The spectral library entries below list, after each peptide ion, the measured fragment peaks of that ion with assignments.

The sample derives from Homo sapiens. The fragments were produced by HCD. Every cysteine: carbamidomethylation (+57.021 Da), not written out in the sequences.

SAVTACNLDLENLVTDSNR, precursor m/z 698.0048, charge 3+
m/z 592.268 I 100 (y5), m/z 691.335 I 82 (y6), m/z 376.193 I 38 (y3), m/z 918.462 I 22 (y8), m/z 159.076 I 20 (b2),
m/z 201.123 I 17 (VT internal), m/z 491.221 I 16 (y4), m/z 804.422 I 15 (y7), m/z 934.381 I 12, m/z 175.119 I 12 (y1),
m/z 1047.490 I 12, m/z 258.144 I 12 (b3), m/z 229.118 I 11 (LD internal), m/z 932.411 I 10 (b9), m/z 680.433 I 9,
m/z 579.292 I 9, m/z 243.132 I 9 (LE internal), m/z 200.139 I 9 (NL-CO internal), m/z 173.128 I 9 (VT-CO internal), m/z 719.354 I 8,
m/z 832.440 I 8, m/z 849.404 I 8, m/z 503.191 I 8 (CNLD internal), m/z 779.494 I 8, m/z 226.081 I 7 (EN-H2O internal),
m/z 313.151 I 7, m/z 275.080 I 7 (CN internal), m/z 286.139 I 7, m/z 253.092 I 7, m/z 244.092 I 7 (EN internal),
m/z 341.178 I 7 (b4-H2O), m/z 384.160 I 7, m/z 658.272 I 7, m/z 228.134 I 7 (NL internal), m/z 655.407 I 7,
m/z 770.334 I 6, m/z 213.123 I 6, m/z 585.282 I 6, m/z 412.219 I 6 (b5-H2O), m/z 415.218 I 6,
m/z 359.191 I 6 (b4), m/z 575.244 I 6 (y5-NH3), m/z 1080.560 I 6, m/z 367.134 I 6, m/z 183.112 I 6 (VT-H2O internal),
m/z 430.228 I 6 (b5), m/z 1144.541 I 6, m/z 486.213 I 6, m/z 254.149 I 6, m/z 681.333 I 5,
m/z 817.387 I 5 (b8), m/z 1276.621 I 5 (y11 iso1), m/z 215.139 I 5 (LE-CO internal), m/z 357.175 I 5 (LEN internal), m/z 399.220 I 5,
m/z 244.165 I 5, m/z 673.320 I 5 (y6-H2O), m/z 1046.471 I 5, m/z 219.149 I 5, m/z 675.274 I 5,
m/z 1028.477 I 5 (b10-NH3), m/z 1030.479 I 5 (y9-NH3), m/z 465.244 I 5, m/z 1275.614 I 5 (y11)
Confidence: 99%

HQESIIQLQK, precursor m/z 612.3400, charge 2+
m/z 110.072 I 100 (immonium H), m/z 284.010 I 68, m/z 357.066 I 52, m/z 836.424 I 52 (b7), m/z 129.102 I 52 (y1-H2O),
m/z 266.125 I 51 (b2), m/z 533.252 I 43, m/z 958.558 I 43 (y8), m/z 155.093 I 42, m/z 595.290 I 40 (b5),
m/z 559.285 I 39, m/z 355.070 I 39, m/z 249.098 I 39 (b2-NH3), m/z 147.113 I 38 (y1), m/z 258.145 I 38 (y2-NH3),
m/z 708.365 I 33 (b6), m/z 242.150 I 33 (IQ internal), m/z 256.003 I 29, m/z 120.081 I 29, m/z 388.257 I 28 (y3),
m/z 629.398 I 27 (y5), m/z 130.086 I 26 (y1-NH3), m/z 275.171 I 26 (y2), m/z 829.520 I 15 (y7), m/z 949.513 I 14 (b8),
m/z 1086.621 I 14 (y9), m/z 534.807 I 13 (y9-H2O++), m/z 516.314 I 13 (y4), m/z 377.113 I 13, m/z 175.119 I 13,
m/z 257.161 I 13 (y2-H2O), m/z 614.782 I 12, m/z 280.146 I 12, m/z 594.820 I 12, m/z 577.274 I 12 (b5-H2O),
m/z 707.340 I 12, m/z 136.076 I 12, m/z 312.192 I 12, m/z 333.187 I 11, m/z 465.959 I 11,
m/z 571.316 I 10, m/z 377.157 I 10 (b3-H2O), m/z 299.063 I 10, m/z 196.966 I 9, m/z 1035.333 I 9,
m/z 904.460 I 9, m/z 462.230 I 9, m/z 837.410 I 9, m/z 187.145 I 9, m/z 608.270 I 9,
m/z 903.471 I 9, m/z 725.396 I 9, m/z 630.312 I 9, m/z 255.145 I 9, m/z 875.338 I 8,
m/z 499.285 I 8 (y4-NH3), m/z 1069.589 I 8 (y9-NH3), m/z 1087.641 I 8, m/z 185.128 I 8, m/z 354.688 I 7 (b6++),
m/z 509.992 I 7, m/z 418.717 I 7 (b7++), m/z 482.202 I 7 (b4), m/z 479.969 I 7
Confidence: 99%